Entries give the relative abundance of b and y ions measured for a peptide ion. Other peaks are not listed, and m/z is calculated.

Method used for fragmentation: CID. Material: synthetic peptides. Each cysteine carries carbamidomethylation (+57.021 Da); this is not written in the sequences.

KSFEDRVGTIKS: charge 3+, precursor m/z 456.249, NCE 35
174.118|13 (y3^2+)
182.105|46 (b3^2+)
216.134|217 (b2)
234.145|349 (y2)
253.153|217 (y5^2+)
302.687|55 (y6^2+)
304.140|93 (b5^2+)
347.229|594 (y3)
363.203|390 (b3)
380.737|662 (y7^2+)
382.190|497 (b6^2+)
431.725|1505 (b7^2+)
438.251|7163 (y8^2+)
448.277|5615 (y4)
460.235|109 (b8^2+)
492.245|493 (b4)
502.772|1060 (y9^2+)
505.298|751 (y5)
510.759|826 (b9^2+)
567.301|7368 (b10^2+)
576.306|1185 (y10^2+)
607.272|396 (b5)
619.822|4656 (y11^2+)
631.349|10000 (b11^2+)
760.468|40 (y7)
763.373|64 (b6)
862.442|81 (b7)
875.495|28 (y8)
919.463|51 (b8)
1004.537|106 (y9)
1020.511|8 (b9)
1133.595|42 (b10)

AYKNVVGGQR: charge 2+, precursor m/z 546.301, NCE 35
175.119|232 (y1)
235.108|201 (b2)
258.648|6 (y5^2+)
303.178|145 (y2)
308.182|28 (y6^2+)
338.195|3 (b6^2+)
360.199|629 (y3)
363.203|451 (b3)
365.204|14 (y7^2+)
366.706|15 (b7^2+)
395.216|8 (b8^2+)
417.220|4751 (y4)
429.251|7783 (y8^2+)
459.246|405 (b9^2+)
477.246|1638 (b4)
510.783|1604 (y9^2+)
516.289|7896 (y5)
576.314|2407 (b5)
615.357|3308 (y6)
675.382|1600 (b6)
729.400|10000 (y7)
732.404|311 (b7)
789.425|73 (b8)
857.495|1313 (y8)
917.484|222 (b9)
1020.559|8 (y9)

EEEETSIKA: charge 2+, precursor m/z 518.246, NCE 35
209.637|18 (y4^2+)
218.150|10000 (y2)
259.092|2861 (b2)
260.160|202 (y5^2+)
324.682|149 (y6^2+)
331.234|2185 (y3)
388.135|146 (b3)
389.203|1207 (y7^2+)
418.266|8350 (y4)
473.722|5063 (b8^2+)
519.314|39 (y5)
618.225|297 (b5)
648.356|3005 (y6)
705.257|108 (b6)
777.399|2413 (y7)
818.341|1600 (b7)
946.436|122 (b8)

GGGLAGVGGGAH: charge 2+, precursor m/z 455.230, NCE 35
156.077|181 (y1)
172.072|102 (b3)
227.114|66 (y2)
249.127|8 (y6^2+)
284.135|425 (y3)
285.156|2181 (b4)
313.156|47 (y8^2+)
341.157|1969 (y4)
356.193|5947 (b5)
369.698|452 (y9^2+)
398.178|9409 (y5)
398.209|9409 (y10^2+)
413.214|1194 (b6)
426.720|61 (y11^2+)
497.247|1790 (y6)
512.283|4758 (b7)
554.268|10000 (y7)
569.304|1296 (b8)
625.305|6885 (y8)
626.326|2708 (b9)
683.347|72 (b10)
738.389|65 (y9)
754.384|167 (b11)
795.411|19 (y10)

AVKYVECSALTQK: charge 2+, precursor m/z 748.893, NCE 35
275.171|221 (y2)
299.208|414 (b3)
324.190|45 (y6^2+)
376.219|1241 (y3)
404.205|36 (y7^2+)
462.271|2388 (b4)
469.226|28 (b8^2+)
489.303|793 (y4)
504.745|68 (b9^2+)
518.261|410 (y9^2+)
560.340|656 (y5)
561.287|1976 (b10^2+)
561.340|1976 (b5)
647.372|1028 (y6)
663.840|10000 (y11^2+)
690.382|1730 (b6)
713.374|652 (y12^2+)
807.403|3413 (y7)
850.413|521 (b7)
936.445|5303 (y8)
937.445|2092 (b8)
1008.482|643 (b9)
1035.514|6108 (y9)
1121.566|1484 (b10)
1198.577|6489 (y10)
1222.614|714 (b11)
1326.672|470 (y11)
1350.672|423 (b12)
1425.741|4 (y12)

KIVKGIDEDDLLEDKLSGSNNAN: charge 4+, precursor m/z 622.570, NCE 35
204.098|109 (y2)
235.178|16 (b4^2+)
242.186|45 (b2)
252.166|3 (b7^3+)
295.180|12 (b8^3+)
318.141|42 (y3)
320.231|36 (b6^2+)
341.255|118 (b3)
377.745|133 (b7^2+)
409.559|63 (b11^3+)
432.184|139 (y4)
442.266|76 (b8^2+)
447.254|363 (b12^3+)
469.350|50 (b4)
490.268|480 (b13^3+)
499.779|70 (b9^2+)
510.241|72 (y10^2+)
519.216|175 (y5)
526.371|65 (b5)
528.610|126 (b14^3+)
557.293|523 (b10^2+)
574.763|211 (y11^2+)
576.237|739 (y6)
613.835|10000 (b11^2+)
638.014|2096 (b17^3+)
657.021|1881 (b18^3+)
663.269|309 (y7)
670.377|1537 (b12^2+)
686.032|1798 (b19^3+)
687.847|170 (y13^2+)
716.341|136 (y20^3+)
724.046|2101 (b20^3+)
734.898|1172 (b13^2+)
745.360|136 (y14^2+)
749.364|267 (y21^3+)
754.482|258 (b7)
762.060|3511 (b21^3+)
776.353|568 (y8)
785.739|4692 (b22^3+)
792.412|573 (b14^2+)
856.459|796 (b15^2+)
867.395|2198 (y16^2+)
883.525|156 (b8)
904.448|94 (y9)
913.001|169 (b16^2+)
956.517|92 (b17^2+)
981.450|29 (y18^2+)
998.552|45 (b9)
1009.961|9 (y19^2+)
1019.475|89 (y10)
1028.544|44 (b19^2+)
1085.566|20 (b20^2+)
1113.579|44 (b10)
1142.587|18 (b21^2+)
1148.518|31 (y11)
1226.663|22 (b11)
1339.747|6 (b12)

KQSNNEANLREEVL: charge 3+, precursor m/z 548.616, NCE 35
231.170|327 (y2)
257.161|12 (b2)
286.643|3 (b5^2+)
323.182|5 (y5^2+)
344.193|24 (b3)
351.164|246 (b6^2+)
360.213|33 (y3)
379.724|25 (y6^2+)
386.683|387 (b7^2+)
436.745|114 (y7^2+)
443.704|193 (b8^2+)
458.236|27 (b4)
472.264|764 (y8^2+)
489.255|205 (y4)
500.246|406 (b9^2+)
536.785|198 (y9^2+)
572.279|39 (b5)
578.297|511 (b10^2+)
642.818|196 (b11^2+)
645.357|304 (y5)
650.828|19 (y11^2+)
694.344|38 (y12^2+)
701.321|177 (b6)
707.339|2832 (b12^2+)
756.874|10000 (b13^2+)
772.358|111 (b7)
872.484|413 (y7)
886.401|32 (b8)
943.521|91 (y8)
999.485|3 (b9)
1072.563|2 (y9)

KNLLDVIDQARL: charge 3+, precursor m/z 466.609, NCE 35
132.102|23 (y1)
178.618|4 (b3^2+)
235.160|177 (b4^2+)
243.145|76 (b2)
244.153|709 (y4^2+)
288.203|909 (y2)
301.666|3022 (y5^2+)
342.208|804 (b6^2+)
356.229|217 (b3)
358.208|3049 (y6^2+)
359.240|2646 (y3)
398.750|6138 (b7^2+)
407.743|496 (y7^2+)
456.263|2830 (b8^2+)
465.256|4 (y8^2+)
469.313|34 (b4)
487.299|2363 (y4)
520.293|1139 (b9^2+)
521.798|141 (y9^2+)
555.811|633 (b10^2+)
578.340|50 (y10^2+)
584.340|1984 (b5)
602.326|10000 (y5)
633.862|6465 (b11^2+)
635.362|143 (y11^2+)
683.409|8208 (b6)
715.410|781 (y6)
796.493|1805 (b7)
814.478|26 (y7)
911.520|175 (b8)
929.505|9 (y8)
1039.578|4 (b9)
1042.589|2 (y9)

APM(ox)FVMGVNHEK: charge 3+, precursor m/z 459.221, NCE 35
138.581|36 (y2^2+)
147.113|1567 (y1)
169.097|1553 (b2)
207.111|236 (y3^2+)
264.132|400 (y4^2+)
276.155|907 (y2)
313.666|1436 (y5^2+)
316.133|836 (b3)
342.177|3198 (y6^2+)
407.697|4000 (y7^2+)
413.214|1591 (y3)
463.201|617 (b4)
527.257|5592 (y4)
530.766|4260 (y9^2+)
550.754|8288 (b10^2+)
562.269|7325 (b5)
604.284|10000 (y10^2+)
615.276|3923 (b11^2+)
626.326|1156 (y5)
652.810|5750 (y11^2+)
683.347|6183 (y6)
693.310|983 (b6)
750.331|2034 (b7)
814.388|1747 (y7)
849.400|221 (b8)
913.456|421 (y8)
963.443|114 (b9)
1060.524|78 (y9)
1100.502|9 (b10)

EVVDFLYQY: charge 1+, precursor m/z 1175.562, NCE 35
328.187|10 (b3)
443.214|298 (b4)
473.203|844 (y3)
586.287|1176 (y4)
590.282|1328 (b5)
703.366|6313 (b6)
733.356|823 (y5)
848.383|3032 (y6)
866.429|10000 (b7)
947.451|769 (y7)
994.488|9741 (b8)
1046.519|30 (y8)

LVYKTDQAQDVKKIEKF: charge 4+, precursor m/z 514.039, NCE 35
166.086|858 (y1)
212.116|134 (y3^2+)
213.160|6372 (b2)
222.139|27 (y5^3+)
264.837|52 (y6^3+)
294.181|511 (y2)
303.186|52 (b5^2+)
332.705|454 (y5^2+)
336.203|63 (y8^3+)
360.700|505 (b6^2+)
376.223|377 (b3)
378.889|364 (y9^3+)
396.753|368 (y6^2+)
402.568|528 (y10^3+)
423.224|386 (y3)
424.729|306 (b7^2+)
445.254|937 (y11^3+)
446.287|9292 (y7^2+)
460.248|674 (b8^2+)
463.917|235 (b12^3+)
483.596|405 (y12^3+)
503.800|562 (y8^2+)
504.318|599 (b4)
506.616|75 (b13^3+)
517.279|28 (y13^3+)
524.277|172 (b9^2+)
536.308|439 (y4)
544.310|179 (b14^3+)
567.830|2092 (y9^2+)
581.791|1823 (b10^2+)
587.324|305 (b15^3+)
603.348|3359 (y10^2+)
605.366|349 (b5)
630.023|4258 (b16^3+)
631.325|995 (b11^2+)
664.403|837 (y5)
667.377|2922 (y11^2+)
695.372|184 (b12^2+)
720.393|809 (b6)
724.891|939 (y12^2+)
759.420|271 (b13^2+)
775.415|10000 (y13^2+)
792.498|230 (y6)
839.462|800 (y14^2+)
848.451|373 (b7)
880.483|246 (b15^2+)
891.566|140 (y7)
919.488|395 (b8)
1006.593|71 (y8)
1047.547|11 (b9)
1162.574|67 (b10)
1261.642|46 (b11)

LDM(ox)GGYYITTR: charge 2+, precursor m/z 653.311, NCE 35
229.118|266 (b2)
276.167|833 (y2)
327.184|21 (y5^2+)
376.154|1304 (b3)
377.214|6387 (y3)
433.175|525 (b4)
437.227|47 (y7^2+)
490.197|4612 (b5)
490.298|4612 (y4)
539.255|10000 (y9^2+)
596.769|3250 (y10^2+)
653.260|22 (b6)
653.362|22 (y5)
816.323|5044 (b7)
816.425|5044 (y6)
873.446|2947 (y7)
929.407|2896 (b8)
930.468|9121 (y8)
1030.455|492 (b9)
1077.503|1383 (y9)
1131.503|200 (b10)
1192.530|459 (y10)

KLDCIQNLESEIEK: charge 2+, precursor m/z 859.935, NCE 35
242.186|85 (b2)
276.155|2141 (y2)
357.213|3113 (b3)
389.239|5156 (y3)
424.224|1641 (y7^2+)
481.245|350 (y8^2+)
493.260|710 (b8^2+)
517.244|935 (b4)
518.282|1495 (y4)
545.275|289 (y9^2+)
601.298|2391 (b10^2+)
605.314|6255 (y5)
630.328|3694 (b5)
665.819|959 (b11^2+)
681.832|660 (y11^2+)
722.361|1908 (b12^2+)
734.357|7031 (y6)
739.346|977 (y12^2+)
758.387|5347 (b6)
786.882|1635 (b13^2+)
795.888|4204 (y13^2+)
847.441|2285 (y7)
872.429|862 (b7)
961.484|6162 (y8)
985.514|5312 (b8)
1089.542|4578 (y9)
1114.556|7280 (b9)
1201.588|1765 (b10)
1202.626|4031 (y10)
1330.631|8140 (b11)
1362.657|8281 (y11)
1443.715|10000 (b12)
1477.684|5913 (y12)
1572.757|6055 (b13)
1590.768|3501 (y13)

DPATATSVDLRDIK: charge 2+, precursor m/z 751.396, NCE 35
213.087|7 (b2)
260.197|446 (y2)
284.124|80 (b3)
375.224|66 (y3)
385.172|170 (b4)
456.209|97 (b5)
473.272|13 (y8^2+)
523.796|46 (y9^2+)
531.325|138 (y4)
557.257|200 (b6)
559.314|73 (y10^2+)
564.288|193 (b11^2+)
609.838|280 (y11^2+)
621.802|168 (b12^2+)
644.289|1168 (b7)
644.409|1168 (y5)
645.357|477 (y12^2+)
678.344|97 (b13^2+)
693.883|10000 (y13^2+)
743.357|173 (b8)
759.436|338 (y6)
858.384|637 (b9)
858.504|637 (y7)
945.536|605 (y8)
971.468|75 (b10)
1046.584|933 (y9)
1117.621|468 (y10)
1127.569|665 (b11)
1218.669|292 (y11)
1242.596|1417 (b12)
1289.706|55 (y12)
1355.680|370 (b13)